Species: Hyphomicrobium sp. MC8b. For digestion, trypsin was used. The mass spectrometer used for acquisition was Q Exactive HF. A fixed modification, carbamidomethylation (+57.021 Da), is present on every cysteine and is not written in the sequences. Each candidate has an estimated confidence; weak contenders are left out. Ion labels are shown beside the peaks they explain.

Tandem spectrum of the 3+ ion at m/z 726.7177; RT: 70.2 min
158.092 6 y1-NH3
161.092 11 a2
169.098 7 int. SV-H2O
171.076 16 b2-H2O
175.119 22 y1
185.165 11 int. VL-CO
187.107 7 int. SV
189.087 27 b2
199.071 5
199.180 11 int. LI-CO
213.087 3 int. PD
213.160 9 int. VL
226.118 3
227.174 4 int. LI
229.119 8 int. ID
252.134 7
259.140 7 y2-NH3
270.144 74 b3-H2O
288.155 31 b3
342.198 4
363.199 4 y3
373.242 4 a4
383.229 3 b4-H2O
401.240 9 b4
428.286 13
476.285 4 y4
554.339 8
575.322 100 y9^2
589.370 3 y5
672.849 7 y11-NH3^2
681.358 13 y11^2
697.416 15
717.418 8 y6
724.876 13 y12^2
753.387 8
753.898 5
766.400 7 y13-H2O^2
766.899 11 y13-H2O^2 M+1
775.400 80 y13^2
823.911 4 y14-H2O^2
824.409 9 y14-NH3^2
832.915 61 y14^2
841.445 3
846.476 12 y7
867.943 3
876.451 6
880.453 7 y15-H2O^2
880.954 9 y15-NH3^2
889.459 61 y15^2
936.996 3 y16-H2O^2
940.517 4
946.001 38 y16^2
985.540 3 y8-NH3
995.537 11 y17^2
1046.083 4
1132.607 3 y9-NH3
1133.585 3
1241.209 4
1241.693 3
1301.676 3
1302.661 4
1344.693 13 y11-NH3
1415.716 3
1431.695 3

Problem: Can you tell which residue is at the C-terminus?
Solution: R, that is, arginine.

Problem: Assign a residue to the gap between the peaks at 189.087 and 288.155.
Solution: Observed difference: 99.068. Matching residue: valine (V). Residue mass: 99.068.

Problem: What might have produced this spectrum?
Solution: TSVLIDTSPDFREQILSTR 0.99